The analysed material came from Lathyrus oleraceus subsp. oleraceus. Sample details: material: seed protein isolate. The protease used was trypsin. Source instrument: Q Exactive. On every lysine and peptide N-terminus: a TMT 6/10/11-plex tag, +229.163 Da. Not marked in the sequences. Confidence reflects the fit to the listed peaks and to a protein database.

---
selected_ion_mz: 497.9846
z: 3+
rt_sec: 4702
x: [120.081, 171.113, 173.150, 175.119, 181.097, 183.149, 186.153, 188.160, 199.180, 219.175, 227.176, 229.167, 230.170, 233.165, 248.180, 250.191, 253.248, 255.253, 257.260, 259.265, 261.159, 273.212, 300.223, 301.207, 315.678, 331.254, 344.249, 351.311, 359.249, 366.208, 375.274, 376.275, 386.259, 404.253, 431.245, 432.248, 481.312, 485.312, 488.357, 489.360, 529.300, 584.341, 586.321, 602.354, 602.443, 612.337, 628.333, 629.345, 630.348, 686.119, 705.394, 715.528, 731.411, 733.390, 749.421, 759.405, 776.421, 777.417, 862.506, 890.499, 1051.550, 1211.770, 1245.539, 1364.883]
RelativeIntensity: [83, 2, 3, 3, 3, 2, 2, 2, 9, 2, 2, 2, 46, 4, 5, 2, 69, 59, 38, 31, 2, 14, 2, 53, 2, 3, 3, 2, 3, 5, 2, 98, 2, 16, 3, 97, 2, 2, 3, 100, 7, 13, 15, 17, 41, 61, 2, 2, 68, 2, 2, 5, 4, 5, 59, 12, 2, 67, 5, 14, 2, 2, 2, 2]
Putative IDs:
1. AMPTFLLLK	highly likely, 95%
Elemental formula: C66[13C]8H124N12[15N]2O15S
Calculated monoisotopic mass: 1490.9300 Da
Precursor error: +1.3 ppm
Matched intensity: 74%
Backbone bonds with an ion: 8 of 8
Order taken from the database: none
Matched peaks:
immonium F: 120.081
int(LL-CO): 199.180
int(LL): 227.176
whole tag: 230.170
int(FL-CO): 233.165
int(FL): 261.159
a1: 273.212
b1: 301.207
y1-NH3: 359.249
y1: 376.275
a2: 404.253
b2: 432.248
y2: 489.360
b3: 529.300
a4: 602.354
y3: 602.443
b4-H2O: 612.337
b4: 630.348
y4: 715.528
a5: 749.421
b5-H2O: 759.405
b5: 777.417
a6: 862.506
b6: 890.499